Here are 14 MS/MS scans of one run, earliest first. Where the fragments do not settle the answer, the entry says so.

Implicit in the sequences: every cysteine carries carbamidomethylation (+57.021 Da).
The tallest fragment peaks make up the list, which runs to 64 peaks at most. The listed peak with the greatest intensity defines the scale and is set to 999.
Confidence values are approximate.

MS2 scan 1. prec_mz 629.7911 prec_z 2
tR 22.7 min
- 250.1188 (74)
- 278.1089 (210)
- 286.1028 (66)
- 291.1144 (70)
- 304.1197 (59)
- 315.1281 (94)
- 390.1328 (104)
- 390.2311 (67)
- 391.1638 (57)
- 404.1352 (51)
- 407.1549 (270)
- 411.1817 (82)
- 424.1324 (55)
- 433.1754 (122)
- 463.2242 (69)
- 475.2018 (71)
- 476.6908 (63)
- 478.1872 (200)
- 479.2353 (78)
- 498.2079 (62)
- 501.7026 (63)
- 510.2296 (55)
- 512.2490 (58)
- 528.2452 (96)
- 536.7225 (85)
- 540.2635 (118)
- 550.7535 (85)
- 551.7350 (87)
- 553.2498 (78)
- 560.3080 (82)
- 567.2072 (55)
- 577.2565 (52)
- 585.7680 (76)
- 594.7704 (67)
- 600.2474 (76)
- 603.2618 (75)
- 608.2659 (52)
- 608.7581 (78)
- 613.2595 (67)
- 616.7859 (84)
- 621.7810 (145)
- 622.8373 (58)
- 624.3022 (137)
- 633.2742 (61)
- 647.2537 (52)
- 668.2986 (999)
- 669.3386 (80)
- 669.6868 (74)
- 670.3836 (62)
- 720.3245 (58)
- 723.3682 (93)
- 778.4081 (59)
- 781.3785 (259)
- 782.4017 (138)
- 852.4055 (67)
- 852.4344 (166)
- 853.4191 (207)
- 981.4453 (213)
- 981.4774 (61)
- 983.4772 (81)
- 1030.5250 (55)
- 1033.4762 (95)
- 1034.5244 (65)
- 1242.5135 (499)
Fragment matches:
mz,ion
250.1188,a2
278.1089,b2
315.1281,int. NEA
390.1328,b3-17
407.1549,b3
478.1872,b4
668.2986,y5
720.3245,b6
781.3785,y6
852.4344,y7
981.4774,y8
First choice: YNEAIESYNR
ID confidence: very high, 99%
Intensity explained: 35%; Order not fixed by the main ion series: Y1-N2, S7-R10

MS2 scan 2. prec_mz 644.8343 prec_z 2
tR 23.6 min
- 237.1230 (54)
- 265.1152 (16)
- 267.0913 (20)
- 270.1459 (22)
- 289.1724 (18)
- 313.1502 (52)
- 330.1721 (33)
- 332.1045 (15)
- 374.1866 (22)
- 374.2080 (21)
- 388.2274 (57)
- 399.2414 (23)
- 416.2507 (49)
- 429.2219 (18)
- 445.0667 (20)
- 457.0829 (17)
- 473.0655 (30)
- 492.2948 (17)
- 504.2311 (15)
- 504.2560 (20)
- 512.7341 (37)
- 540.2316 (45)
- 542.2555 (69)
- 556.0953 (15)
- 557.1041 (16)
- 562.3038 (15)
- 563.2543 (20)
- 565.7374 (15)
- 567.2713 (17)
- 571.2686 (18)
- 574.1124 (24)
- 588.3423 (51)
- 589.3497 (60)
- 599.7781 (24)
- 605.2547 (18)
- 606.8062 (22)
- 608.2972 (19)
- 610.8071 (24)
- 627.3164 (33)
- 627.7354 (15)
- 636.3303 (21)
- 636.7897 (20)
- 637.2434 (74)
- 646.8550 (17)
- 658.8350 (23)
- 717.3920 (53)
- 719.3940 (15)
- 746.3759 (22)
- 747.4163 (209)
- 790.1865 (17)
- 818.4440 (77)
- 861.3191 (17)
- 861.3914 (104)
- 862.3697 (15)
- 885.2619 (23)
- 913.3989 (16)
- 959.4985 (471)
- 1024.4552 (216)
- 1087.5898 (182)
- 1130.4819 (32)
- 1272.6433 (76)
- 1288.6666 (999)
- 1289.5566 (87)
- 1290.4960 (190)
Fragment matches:
mz,ion
313.1502,b3-17
330.1721,b3
374.2080,y6^2
542.2555,b5
636.3303,p-17^2
747.4163,y6
913.3989,b8-17
959.4985,y8
1087.5898,y9
1288.6666,p
First choice: SNKPDPYQALR
ID confidence: high, 90%
Intensity explained: 51%; Order not fixed by the main ion series: S1-N2, P4-D5, P6-R11

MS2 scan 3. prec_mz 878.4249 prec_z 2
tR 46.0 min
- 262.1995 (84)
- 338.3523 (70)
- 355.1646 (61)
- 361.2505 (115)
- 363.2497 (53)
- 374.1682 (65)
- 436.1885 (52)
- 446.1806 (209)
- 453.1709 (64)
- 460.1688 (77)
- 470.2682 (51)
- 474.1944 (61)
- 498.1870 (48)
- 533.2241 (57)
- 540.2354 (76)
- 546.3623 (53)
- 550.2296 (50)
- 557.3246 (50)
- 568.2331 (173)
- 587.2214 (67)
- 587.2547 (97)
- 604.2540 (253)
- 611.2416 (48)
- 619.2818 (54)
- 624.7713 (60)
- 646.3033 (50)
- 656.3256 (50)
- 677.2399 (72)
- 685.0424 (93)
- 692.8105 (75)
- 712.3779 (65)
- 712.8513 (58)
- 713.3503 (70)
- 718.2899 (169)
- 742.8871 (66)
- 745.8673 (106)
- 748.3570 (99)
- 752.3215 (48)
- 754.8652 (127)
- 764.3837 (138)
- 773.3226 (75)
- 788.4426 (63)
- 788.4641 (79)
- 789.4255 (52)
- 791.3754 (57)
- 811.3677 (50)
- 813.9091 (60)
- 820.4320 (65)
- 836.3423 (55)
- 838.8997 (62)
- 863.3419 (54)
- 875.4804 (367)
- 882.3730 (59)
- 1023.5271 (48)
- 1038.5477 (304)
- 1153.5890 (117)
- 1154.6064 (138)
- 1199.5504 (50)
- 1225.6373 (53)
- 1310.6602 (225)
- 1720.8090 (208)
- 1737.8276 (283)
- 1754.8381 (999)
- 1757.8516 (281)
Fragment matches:
mz,ion
361.2505,y3
374.1682,int. TNSA
446.1806,b4
533.2241,b5
587.2214,b6-17
604.2540,b6
712.8513,y13^2
713.3503,y13^2 M+1
718.2899,b7
754.8652,y14-17^2
788.4426,y7
863.3419,b8-18
875.4804,y8
1038.5477,y9
1310.6602,y12
First choice: TETNSANYSNELATIK
ID confidence: very high, 99%
Intensity explained: 31%; Order not fixed by the main ion series: T1-T3, N10-A13, T14-K16

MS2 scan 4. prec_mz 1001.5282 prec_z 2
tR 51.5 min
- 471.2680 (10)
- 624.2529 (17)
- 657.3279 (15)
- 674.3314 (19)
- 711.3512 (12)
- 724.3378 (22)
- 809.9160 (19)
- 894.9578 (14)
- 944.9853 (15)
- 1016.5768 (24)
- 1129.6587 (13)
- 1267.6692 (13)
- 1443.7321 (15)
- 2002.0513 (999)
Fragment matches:
mz,ion
674.3314,b7
944.9853,y18^2
1443.7321,y13
2002.0513,p
First choice: ITLGSSDAEISSNPDVIKR
ID confidence: low, 60%
Alternatives: anything else (low, 40%)

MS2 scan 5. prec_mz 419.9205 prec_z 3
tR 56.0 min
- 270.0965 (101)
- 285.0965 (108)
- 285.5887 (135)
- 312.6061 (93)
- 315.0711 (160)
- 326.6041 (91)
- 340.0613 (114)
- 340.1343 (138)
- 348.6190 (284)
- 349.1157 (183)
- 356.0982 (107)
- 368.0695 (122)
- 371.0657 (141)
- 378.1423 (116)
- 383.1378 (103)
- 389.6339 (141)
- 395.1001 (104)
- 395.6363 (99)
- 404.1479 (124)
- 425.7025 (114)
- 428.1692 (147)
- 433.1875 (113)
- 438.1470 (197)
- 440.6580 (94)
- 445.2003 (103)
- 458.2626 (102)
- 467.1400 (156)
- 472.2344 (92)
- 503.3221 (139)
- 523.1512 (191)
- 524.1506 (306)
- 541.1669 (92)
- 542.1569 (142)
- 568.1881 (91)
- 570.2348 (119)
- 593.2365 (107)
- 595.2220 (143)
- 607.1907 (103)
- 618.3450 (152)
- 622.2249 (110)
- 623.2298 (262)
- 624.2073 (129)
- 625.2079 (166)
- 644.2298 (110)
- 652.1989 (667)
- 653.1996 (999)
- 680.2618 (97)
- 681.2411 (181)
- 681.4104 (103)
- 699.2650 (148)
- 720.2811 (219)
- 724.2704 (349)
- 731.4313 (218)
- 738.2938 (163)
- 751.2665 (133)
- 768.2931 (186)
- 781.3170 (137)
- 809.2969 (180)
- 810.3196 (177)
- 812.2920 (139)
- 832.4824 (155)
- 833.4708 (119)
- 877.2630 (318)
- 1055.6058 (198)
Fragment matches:
mz,ion
503.3221,y4
618.3450,y5
731.4313,y6
832.4824,y7
1055.6058,y9-18
First choice: ALQLTLDKLDK
ID confidence: high, 90%
Intensity explained: 8%; Order not fixed by the main ion series: A1-L4, K8-K11

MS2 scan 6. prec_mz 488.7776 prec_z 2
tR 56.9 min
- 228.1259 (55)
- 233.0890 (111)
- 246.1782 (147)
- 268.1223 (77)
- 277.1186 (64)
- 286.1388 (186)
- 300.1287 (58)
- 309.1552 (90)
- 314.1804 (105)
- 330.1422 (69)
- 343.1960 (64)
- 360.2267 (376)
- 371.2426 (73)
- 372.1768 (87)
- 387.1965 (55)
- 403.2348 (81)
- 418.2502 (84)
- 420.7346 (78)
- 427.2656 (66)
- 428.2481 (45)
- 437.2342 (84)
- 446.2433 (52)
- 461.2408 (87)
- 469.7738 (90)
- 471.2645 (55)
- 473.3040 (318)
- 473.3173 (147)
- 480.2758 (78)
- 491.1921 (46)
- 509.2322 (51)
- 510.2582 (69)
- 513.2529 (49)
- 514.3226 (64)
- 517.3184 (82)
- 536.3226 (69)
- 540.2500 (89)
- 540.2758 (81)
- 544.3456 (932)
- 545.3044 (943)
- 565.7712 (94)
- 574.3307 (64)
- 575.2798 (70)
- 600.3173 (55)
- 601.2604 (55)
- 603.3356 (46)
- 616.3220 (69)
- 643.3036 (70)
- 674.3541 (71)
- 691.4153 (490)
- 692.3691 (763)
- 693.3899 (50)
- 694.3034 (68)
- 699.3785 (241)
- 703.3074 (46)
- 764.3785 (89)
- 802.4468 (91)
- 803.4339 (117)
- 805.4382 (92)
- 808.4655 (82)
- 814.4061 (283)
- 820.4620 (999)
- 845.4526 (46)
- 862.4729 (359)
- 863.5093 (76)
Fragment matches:
mz,ion
246.1782,y2
286.1388,b3
343.1960,y3-17
360.2267,y3
446.2433,int. FAIN
461.2408,int. EFAI
473.3040,y4
544.3456,y5
691.4153,y6
802.4468,y7-18
803.4339,y7-17
820.4620,y7
First choice: GVEFAINVK
ID confidence: very high, 99%
Intensity explained: 39%; Order not fixed by the main ion series: G1-V2, V8-K9

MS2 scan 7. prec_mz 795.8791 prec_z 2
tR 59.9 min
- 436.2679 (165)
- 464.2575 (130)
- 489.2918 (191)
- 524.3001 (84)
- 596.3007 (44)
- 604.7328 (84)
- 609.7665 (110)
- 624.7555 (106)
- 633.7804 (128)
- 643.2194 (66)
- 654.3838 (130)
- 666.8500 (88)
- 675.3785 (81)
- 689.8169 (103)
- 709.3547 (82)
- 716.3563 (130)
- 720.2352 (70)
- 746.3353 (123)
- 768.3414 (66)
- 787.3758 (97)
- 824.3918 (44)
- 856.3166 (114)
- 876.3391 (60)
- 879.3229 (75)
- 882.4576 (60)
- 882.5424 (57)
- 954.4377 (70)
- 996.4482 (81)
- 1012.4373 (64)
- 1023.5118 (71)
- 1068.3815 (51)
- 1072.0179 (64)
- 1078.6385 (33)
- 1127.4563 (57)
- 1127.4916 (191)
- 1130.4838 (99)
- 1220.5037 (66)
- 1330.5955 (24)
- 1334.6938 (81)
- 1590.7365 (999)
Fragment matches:
mz,ion
436.2679,a4
464.2575,b4
709.3547,b6
746.3353,y12^2
787.3758,p-17^2
954.4377,b8
996.4482,y8
1127.4916,y9
1590.7365,p
First choice: VNLHMNNMDFIDK
ID confidence: high, 90%
Intensity explained: 44%; Order not fixed by the main ion series: N2-H4, N7-M8, D9-K13

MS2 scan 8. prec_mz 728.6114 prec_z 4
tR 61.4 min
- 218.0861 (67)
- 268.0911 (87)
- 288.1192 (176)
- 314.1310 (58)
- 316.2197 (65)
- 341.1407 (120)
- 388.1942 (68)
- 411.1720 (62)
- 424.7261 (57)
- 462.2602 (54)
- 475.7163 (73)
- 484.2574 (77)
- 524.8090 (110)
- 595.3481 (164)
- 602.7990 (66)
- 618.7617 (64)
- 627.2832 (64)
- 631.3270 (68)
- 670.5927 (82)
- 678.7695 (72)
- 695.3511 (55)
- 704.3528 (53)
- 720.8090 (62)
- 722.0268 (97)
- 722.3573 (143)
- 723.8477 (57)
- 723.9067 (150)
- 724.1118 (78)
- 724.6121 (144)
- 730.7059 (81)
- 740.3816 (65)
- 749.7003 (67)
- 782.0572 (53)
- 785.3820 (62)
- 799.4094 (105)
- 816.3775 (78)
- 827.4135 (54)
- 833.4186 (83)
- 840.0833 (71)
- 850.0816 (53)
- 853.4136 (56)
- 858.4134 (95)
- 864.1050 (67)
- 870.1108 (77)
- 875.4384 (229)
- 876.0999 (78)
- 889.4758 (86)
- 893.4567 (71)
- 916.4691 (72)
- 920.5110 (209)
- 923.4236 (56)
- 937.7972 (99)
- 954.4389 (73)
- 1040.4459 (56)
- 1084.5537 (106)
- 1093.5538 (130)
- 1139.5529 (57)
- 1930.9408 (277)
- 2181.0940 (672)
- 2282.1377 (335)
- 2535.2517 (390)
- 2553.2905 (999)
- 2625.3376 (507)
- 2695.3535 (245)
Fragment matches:
mz,ion
288.1192,b3
341.1407,b4-18
524.8090,y9^2
595.3481,y5
724.1118,p-18^4
875.4384,y24^3
920.5110,y8
923.4236,b18-18^2
1084.5537,y19^2
2282.1377,y20
2535.2517,y23-18
2553.2905,y23
2695.3535,y25
First choice: TDAAGTINFDEHGHPSNVKPLDFSITK
ID confidence: high, 90%
Intensity explained: 39%; Order not fixed by the main ion series: T1-D2, G5-I7, F9-V18, P20-D22, F23-K27

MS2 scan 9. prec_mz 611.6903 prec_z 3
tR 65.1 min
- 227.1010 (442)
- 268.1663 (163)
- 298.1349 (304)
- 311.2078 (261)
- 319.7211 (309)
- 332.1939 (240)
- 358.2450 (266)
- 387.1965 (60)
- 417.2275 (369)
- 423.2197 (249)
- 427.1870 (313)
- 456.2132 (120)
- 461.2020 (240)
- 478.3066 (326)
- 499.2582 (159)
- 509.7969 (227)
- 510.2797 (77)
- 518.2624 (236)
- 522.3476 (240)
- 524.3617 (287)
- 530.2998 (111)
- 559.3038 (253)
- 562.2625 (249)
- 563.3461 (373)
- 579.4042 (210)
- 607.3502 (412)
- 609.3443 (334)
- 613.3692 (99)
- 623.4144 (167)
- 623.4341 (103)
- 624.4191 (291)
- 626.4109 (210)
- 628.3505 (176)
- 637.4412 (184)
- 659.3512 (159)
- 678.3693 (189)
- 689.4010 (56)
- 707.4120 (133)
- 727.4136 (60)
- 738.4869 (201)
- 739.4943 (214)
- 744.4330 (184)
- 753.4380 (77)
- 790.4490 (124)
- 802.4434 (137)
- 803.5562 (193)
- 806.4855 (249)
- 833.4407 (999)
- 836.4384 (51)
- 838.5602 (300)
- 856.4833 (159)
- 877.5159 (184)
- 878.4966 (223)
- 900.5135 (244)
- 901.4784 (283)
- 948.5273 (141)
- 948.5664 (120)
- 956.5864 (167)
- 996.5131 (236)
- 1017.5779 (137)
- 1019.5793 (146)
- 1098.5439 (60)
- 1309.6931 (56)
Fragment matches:
mz,ion
268.1663,int. PAV
417.2275,y7^2
423.2197,y3
461.2020,int. YPEA
524.3617,b5
607.3502,y5
637.4412,b6
833.4407,y7
996.5131,y8
1309.6931,y11
First choice: KKPAVIVTYPEALFEK
ID confidence: high, 90%
Intensity explained: 24%; Order not fixed by the main ion series: K1-V5, V7-T8, P10-E11, A12-L13, F14-K16

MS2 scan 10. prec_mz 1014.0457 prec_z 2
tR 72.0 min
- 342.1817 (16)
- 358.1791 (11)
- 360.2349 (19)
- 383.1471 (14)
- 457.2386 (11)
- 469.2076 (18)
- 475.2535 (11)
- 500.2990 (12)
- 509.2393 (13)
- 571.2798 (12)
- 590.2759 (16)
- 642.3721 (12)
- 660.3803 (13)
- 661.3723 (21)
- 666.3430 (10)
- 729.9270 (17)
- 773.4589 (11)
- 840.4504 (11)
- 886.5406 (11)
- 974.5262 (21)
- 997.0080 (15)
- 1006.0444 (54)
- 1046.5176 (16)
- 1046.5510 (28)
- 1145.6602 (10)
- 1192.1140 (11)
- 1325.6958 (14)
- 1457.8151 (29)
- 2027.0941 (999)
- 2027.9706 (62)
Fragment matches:
mz,ion
360.2349,y3
457.2386,b4
571.2798,b5
642.3721,y6-18
660.3803,y6
773.4589,y7
886.5406,y8
First choice: TQQVNAELEQLIQTAGKR
ID confidence: high, 90%
Intensity explained: 6%; Order not fixed by the main ion series: T1-V4, A6-Q10, Q13-A15, G16-R18

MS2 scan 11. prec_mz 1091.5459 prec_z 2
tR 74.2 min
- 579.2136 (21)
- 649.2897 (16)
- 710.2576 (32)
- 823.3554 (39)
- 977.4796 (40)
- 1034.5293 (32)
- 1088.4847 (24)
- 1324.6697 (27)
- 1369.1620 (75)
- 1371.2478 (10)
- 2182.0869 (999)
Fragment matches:
mz,ion
579.2136,b5
710.2576,b6
823.3554,b7
2182.0869,p
First choice: DMFGQMIIAEDNKIVTTGAK
ID confidence: low, 60%
Alternatives: anything else (low, 40%)

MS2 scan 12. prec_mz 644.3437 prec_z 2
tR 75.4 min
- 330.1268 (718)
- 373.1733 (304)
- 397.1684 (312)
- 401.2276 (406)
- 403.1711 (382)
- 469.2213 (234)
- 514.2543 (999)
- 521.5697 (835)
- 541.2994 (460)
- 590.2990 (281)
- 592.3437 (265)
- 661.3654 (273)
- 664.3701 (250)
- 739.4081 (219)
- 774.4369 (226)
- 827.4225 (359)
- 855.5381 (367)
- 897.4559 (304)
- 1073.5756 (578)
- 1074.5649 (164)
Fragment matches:
mz,ion
330.1268,b3
514.2543,b5
774.4369,y7
827.4225,b8
1073.5756,y10
First choice: DVDALLAELNSK
ID confidence: high, 90%
Intensity explained: 36%; Order not fixed by the main ion series: D1-V2, A4-L5, L6-E8, L9-K12

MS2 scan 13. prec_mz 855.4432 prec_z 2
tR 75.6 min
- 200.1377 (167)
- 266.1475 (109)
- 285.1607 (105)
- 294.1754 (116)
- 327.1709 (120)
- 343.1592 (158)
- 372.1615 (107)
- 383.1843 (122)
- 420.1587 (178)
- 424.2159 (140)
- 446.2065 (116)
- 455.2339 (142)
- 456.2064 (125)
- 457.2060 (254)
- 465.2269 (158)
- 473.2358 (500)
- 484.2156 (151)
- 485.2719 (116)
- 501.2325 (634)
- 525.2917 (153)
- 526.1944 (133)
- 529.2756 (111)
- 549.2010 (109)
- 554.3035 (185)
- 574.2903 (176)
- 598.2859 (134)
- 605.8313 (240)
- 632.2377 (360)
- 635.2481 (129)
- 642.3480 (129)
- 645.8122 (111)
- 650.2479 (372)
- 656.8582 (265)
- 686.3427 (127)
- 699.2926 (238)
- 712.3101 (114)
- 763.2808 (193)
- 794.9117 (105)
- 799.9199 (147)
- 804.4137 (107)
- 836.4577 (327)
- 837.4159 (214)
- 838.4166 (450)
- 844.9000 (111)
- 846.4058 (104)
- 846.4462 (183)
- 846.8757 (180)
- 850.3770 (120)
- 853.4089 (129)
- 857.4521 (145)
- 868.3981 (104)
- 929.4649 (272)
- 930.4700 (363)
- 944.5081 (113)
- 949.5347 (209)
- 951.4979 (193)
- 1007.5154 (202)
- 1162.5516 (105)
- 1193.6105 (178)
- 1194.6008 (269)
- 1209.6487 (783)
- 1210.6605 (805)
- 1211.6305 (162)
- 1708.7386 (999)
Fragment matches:
mz,ion
200.1377,a2
343.1592,b3
424.2159,y3
473.2358,a5
501.2325,b5
598.2859,b6
836.4577,y7
846.4462,p-18^2
949.5347,y8
1209.6487,y10
1210.6605,y10 M+1
First choice: NIDGTPYIEALVNYK
ID confidence: high, 90%
Intensity explained: 29%; Order not fixed by the main ion series: N1-D3, G4-T5, E9-V12, N13-K15

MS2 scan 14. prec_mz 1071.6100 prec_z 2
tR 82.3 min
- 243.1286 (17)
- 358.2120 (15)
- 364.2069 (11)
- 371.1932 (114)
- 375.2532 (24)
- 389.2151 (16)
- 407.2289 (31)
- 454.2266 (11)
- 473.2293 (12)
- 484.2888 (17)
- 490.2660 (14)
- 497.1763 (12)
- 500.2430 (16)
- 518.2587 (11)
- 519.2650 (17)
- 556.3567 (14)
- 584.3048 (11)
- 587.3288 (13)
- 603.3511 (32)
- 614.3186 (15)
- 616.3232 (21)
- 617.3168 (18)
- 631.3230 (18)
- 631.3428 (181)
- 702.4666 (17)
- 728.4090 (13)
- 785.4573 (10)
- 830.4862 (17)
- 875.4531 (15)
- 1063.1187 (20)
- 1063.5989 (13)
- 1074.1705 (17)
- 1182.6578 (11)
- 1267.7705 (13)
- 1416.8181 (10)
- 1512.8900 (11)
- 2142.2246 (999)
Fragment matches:
mz,ion
358.2120,int. LFP
371.1932,b3
518.2587,int. EQLF
603.3511,a5
614.3186,b5-17
631.3428,b5
728.4090,b6
875.4531,b7
1063.1187,p-17^2
1267.7705,y11
2142.2246,p
First choice: IEQLFPFPVEQIKEIIAK
ID confidence: low, 60%
Alternatives: anything else (low, 40%)

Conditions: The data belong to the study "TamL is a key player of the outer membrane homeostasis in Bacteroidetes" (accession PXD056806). The analysed material came from Flavobacterium johnsoniae. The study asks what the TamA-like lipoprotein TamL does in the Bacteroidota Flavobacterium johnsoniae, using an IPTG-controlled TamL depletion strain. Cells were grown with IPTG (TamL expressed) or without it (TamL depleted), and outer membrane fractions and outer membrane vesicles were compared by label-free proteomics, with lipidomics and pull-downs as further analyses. Digest: trypsin. The mass spectrometer used for acquisition was timsTOF Pro.